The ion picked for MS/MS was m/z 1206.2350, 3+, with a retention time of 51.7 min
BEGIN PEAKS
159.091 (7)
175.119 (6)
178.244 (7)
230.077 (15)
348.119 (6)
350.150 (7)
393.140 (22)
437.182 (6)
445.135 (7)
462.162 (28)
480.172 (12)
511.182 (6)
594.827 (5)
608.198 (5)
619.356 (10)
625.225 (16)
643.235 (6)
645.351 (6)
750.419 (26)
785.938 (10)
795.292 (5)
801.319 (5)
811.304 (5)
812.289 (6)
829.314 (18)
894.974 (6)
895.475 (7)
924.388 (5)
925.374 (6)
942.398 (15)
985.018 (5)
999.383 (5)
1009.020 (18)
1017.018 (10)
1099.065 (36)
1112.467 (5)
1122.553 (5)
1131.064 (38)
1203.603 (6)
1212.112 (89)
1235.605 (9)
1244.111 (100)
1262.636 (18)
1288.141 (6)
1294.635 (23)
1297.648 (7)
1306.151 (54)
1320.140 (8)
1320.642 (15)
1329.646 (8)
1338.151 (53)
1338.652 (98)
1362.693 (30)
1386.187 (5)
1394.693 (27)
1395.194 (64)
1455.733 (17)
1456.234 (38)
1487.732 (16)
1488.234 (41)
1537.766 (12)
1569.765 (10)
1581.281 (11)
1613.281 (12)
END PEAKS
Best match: NDYSYWLSTPEPM(ox)PMSMAPITGENIRPFISR 0.75; else NDYSYWLSTPEPMPM(ox)SMAPITGENIRPFISR 0.20
Protein match: Collagen alpha-1(IV) chain (COL4A1, P02462); Location: 1517-1547; Organism: Homo sapiens; Measured neutral mass: 3615.683 Da
Assignments (best match):
- y1, 175.119
- y5, 619.356
- y10^2+, 594.827
- y11^2+, 645.351
- y13^2+, 750.419
- y14^2+, 785.938
- y16^2+, 894.974
- y18^2+, 1009.020
- y20^2+, 1131.064
- y22^2+, 1244.111
- y23^2+, 1294.635
- y24^2+, 1338.151
- y25^2+, 1394.693
- y26^2+, 1487.732
- b2, 230.077
- b3, 393.140
- b4, 480.172
- b5, 643.235
- b6, 829.314
- b7, 942.398
- y20-CH4SO^2+, 1099.065
- y20-NH3^2+, 1122.553
- y22-CH4SO^2+, 1212.112
- y22-NH3^2+, 1235.605
- y23-CH4SO^2+, 1262.636
- y24-CH4SO^2+, 1306.151
- y24-NH3^2+, 1329.646
- y25-CH4SO^2+, 1362.693
- y25-NH3^2+, 1386.187
- y26-CH4SO^2+, 1455.733
- b4-H2O, 462.162
- b5-H2O, 625.225
- b6-H2O, 811.304
- b6-NH3, 812.289
- b7-H2O, 924.388
- b7-NH3, 925.374
- b9-H2O, 1112.467
- a6, 801.319
- internal-YW, 350.150
- internal-SYW, 437.182
- W immonium, 159.091
- y16^2+ isotope, 895.475
- y24^2+ isotope, 1338.652
- y25^2+ isotope, 1395.194
- y26-CH4SO^2+ isotope, 1456.234
- y26^2+ isotope, 1488.234

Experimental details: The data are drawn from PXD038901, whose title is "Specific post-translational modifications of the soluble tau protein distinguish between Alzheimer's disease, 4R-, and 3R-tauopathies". The biological source of the sample is Homo sapiens. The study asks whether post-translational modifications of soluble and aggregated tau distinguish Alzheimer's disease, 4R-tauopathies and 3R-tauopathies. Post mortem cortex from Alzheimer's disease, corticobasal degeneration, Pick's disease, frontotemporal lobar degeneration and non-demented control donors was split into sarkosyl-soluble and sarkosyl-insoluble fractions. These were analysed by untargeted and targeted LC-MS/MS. The sample: material: post mortem brain cortex. Proteins were proteolysed with trypsin. The spectra come from Orbitrap Fusion Lumos, and fragmentation was by HCD.